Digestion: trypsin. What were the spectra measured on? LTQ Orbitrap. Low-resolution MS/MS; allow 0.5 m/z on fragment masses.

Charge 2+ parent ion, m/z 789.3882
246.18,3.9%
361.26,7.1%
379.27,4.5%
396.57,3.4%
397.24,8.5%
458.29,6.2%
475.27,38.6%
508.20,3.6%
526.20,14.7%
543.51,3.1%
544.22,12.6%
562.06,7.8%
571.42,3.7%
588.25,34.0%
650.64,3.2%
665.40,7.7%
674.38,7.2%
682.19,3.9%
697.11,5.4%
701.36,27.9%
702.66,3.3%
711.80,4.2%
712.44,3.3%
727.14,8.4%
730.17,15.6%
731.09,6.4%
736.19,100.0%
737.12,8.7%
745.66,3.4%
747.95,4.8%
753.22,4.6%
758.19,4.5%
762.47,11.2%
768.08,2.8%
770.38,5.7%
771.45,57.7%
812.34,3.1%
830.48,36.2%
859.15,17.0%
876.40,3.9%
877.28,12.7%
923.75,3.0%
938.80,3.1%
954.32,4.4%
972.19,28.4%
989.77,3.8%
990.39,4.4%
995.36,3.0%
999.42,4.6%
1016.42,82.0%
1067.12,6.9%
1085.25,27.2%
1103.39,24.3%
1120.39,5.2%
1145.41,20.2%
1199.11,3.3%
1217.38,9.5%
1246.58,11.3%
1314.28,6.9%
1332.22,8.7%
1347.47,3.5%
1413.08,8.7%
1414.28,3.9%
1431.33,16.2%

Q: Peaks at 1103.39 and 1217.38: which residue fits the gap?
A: The residue matching the gap of 113.99 is asparagine (N), residue mass 114.04.

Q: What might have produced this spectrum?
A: ETTTEWELLNDVK, high

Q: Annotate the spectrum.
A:
246.18  y2
361.26  y3
475.27  y4
588.25  y5
701.36  y6
830.48  y7
1016.42  y8
1145.41  y9
1246.58  y10
1347.47  y11
674.38  y11++
562.06  b5
877.28  b7
990.39  b8
1103.39  b9
1217.38  b10
1431.33  b12
812.34  y7-H2O
999.42  y8-NH3
544.22  b5-H2O
730.17  b6-H2O
859.15  b7-H2O
972.19  b8-H2O
1085.25  b9-H2O
731.09  b6-H2O M+1

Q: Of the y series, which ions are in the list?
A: y2, y3, y4, y5, y6, y7, y8, y9, y10 and y11.